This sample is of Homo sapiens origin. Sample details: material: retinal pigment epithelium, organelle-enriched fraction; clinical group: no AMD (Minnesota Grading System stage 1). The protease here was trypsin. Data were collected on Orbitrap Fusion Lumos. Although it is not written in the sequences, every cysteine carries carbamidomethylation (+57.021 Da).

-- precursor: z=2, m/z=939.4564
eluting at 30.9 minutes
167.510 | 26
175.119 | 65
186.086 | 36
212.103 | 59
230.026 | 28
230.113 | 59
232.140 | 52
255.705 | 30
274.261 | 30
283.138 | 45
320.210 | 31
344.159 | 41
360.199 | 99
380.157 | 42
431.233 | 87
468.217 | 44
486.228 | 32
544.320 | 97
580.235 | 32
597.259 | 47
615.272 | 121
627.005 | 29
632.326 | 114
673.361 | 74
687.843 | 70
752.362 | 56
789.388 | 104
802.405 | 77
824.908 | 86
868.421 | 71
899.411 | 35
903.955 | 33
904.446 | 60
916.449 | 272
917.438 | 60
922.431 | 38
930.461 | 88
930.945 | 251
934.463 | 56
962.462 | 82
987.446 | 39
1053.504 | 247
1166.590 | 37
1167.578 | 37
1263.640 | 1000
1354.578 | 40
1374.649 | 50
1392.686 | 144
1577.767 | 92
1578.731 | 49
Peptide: AASAGQEPLHNEELAGAGR - secure, 99%
Mods: none
Formula: C77H124N26O29
Monoisotopic mass: 1876.9028 Da
Share of listed intensity explained: 83%
Cleavages seen: 15 of 18
Protein match: DDRGK domain-containing protein 1 (DDRGK1, Q96HY6)
Residues: 28-46
Observed mass: 1876.898 Da
Order not fixed by the main ion series: G5-Q6, G16-A17
Explained peaks: 175.119 [y1] | 232.140 [y2] | 360.199 [y4] | 431.233 [y5] | 544.320 [y6] | 673.361 [y7] | 802.405 [y8] | 916.449 [y9] | 1053.504 [y10] | 1166.590 [y11] | 1263.640 [y12] | 632.326 [y12^2] | 1392.686 [y13] | 1577.767 [y15] | 789.388 [y15^2] | 824.908 [y16^2] | 868.421 [y17^2] | 230.113 [b3] | 486.228 [b6] | 615.272 [b7] | 962.462 [b10] | 687.843 [y13-18^2] | 752.362 [y14-17^2] | 212.103 [b3-18] | 283.138 [b4-18] | 468.217 [b6-18] | 597.259 [b7-18] | 930.461 [prec-18^2] | 930.945 [prec-17^2] | 186.086 [int GQ] | 344.159 [int SAGQ]